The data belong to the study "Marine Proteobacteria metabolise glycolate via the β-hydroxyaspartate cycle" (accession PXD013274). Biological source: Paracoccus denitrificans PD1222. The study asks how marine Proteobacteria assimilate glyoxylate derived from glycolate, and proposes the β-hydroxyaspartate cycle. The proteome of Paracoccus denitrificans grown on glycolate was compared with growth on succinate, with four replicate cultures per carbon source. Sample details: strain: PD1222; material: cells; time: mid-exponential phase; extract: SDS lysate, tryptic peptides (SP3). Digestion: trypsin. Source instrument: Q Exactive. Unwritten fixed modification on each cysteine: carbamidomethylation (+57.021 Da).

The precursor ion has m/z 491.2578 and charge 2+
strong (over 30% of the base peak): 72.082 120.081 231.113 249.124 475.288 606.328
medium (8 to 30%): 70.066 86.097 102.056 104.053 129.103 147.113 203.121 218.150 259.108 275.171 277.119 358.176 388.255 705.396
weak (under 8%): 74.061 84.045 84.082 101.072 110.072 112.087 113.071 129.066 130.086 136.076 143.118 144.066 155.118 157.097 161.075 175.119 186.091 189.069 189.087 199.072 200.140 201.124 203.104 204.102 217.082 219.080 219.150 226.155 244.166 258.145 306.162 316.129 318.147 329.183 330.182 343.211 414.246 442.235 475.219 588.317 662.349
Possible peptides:
1. EFVMSLGAK | firm, 99%
Calculated monoisotopic mass: 980.5001 Da | Explained intensity: 78% | Protein: Crotonyl-CoA reductase (Pden_3873, A1B8U5) | Observed mass: 980.501 Da | Order taken from the database: E1-F2
Fragment assignments:
mz,ion
72.082,imm V
84.045,imm E-H2O
84.082,imm K-NH3
86.097,imm L/I
101.072,internal GA-CO
102.056,a1
104.053,imm M
120.081,imm F
129.066,internal GA
129.103,y1-H2O
130.086,y1-NH3
147.113,y1
200.140,y2-H2O
201.124,y2-NH3
218.150,y2
219.080,internal MS
249.124,a2
258.145,y3-NH3
259.108,b2-H2O
275.171,y3
277.119,b2
318.147,internal VMS
329.183,internal SLGA
358.176,b3-H2O
388.255,y4
475.288,y5
588.317,y6-H2O
606.328,y6
705.396,y7